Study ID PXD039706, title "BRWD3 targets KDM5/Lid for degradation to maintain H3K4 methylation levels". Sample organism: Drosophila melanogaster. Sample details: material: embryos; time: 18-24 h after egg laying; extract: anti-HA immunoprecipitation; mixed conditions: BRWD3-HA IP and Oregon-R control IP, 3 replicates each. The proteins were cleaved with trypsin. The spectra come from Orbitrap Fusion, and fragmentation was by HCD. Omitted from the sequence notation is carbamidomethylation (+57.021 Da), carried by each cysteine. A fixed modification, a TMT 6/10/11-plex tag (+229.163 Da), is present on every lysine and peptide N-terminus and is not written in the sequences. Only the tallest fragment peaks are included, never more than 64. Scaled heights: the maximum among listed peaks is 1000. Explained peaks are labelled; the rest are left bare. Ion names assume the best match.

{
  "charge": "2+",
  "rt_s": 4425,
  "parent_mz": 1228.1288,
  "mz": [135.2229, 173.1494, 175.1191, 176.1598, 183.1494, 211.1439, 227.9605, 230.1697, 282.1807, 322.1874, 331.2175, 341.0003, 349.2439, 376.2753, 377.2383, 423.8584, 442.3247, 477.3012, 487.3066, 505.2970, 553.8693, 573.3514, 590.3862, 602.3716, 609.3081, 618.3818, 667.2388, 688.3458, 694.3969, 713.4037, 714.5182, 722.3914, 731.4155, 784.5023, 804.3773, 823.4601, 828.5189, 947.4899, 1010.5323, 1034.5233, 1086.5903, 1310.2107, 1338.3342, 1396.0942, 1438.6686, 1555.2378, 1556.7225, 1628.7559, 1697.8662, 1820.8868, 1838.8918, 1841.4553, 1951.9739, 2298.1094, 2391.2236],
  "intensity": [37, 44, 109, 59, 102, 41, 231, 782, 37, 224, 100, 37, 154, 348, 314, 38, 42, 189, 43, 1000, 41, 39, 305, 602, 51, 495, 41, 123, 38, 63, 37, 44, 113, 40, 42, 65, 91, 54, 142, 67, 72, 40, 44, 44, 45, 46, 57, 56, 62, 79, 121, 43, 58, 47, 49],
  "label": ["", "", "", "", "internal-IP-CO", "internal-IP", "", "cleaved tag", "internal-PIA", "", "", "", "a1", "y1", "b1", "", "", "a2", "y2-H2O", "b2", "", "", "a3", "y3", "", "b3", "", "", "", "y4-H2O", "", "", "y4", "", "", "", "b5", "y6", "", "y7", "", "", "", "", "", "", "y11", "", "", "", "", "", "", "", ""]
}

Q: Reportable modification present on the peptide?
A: The answer is no.

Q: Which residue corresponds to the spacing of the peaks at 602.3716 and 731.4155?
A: The match is glutamate (E): gap 129.0439, residue mass 129.0426.

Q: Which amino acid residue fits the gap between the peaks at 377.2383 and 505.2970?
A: The residue matching the gap of 128.0587 is glutamine (Q), residue mass 128.0586.

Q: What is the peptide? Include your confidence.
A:
#1 FQIPIATEEYSSEEPEK [90%]